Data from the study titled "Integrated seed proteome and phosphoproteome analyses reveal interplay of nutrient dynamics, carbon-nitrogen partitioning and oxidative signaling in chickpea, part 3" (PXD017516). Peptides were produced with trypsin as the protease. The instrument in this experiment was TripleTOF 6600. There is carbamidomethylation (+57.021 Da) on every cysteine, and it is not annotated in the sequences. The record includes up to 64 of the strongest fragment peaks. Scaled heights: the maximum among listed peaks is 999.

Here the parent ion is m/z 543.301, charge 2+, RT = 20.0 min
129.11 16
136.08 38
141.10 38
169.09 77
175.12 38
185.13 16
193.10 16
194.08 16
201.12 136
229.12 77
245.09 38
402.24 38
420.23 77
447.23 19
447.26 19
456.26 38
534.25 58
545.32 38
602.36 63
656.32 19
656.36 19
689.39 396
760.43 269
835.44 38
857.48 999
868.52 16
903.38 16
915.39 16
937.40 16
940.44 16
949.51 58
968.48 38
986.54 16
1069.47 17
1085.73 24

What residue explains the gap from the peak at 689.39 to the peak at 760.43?
The difference is 71.04, which corresponds to alanine (A), residue mass 71.04.

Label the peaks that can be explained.
y8 857.48, y6 689.39, y7 760.43, a2 201.12, int PA 169.09, b2 229.12, y5 602.36, int PA-CO 141.10, y1 175.12, Imm-R 129.11

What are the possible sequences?
VEPASSIVQR
How sure: 99%

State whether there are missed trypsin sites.
None present.

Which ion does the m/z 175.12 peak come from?
Ion: y1. m/z: 175.12. Corresponds to the last residue (R), charge 1+.

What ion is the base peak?
The peak at m/z 857.48 is y8: the last 8 residues (PASSIVQR), charge 1+.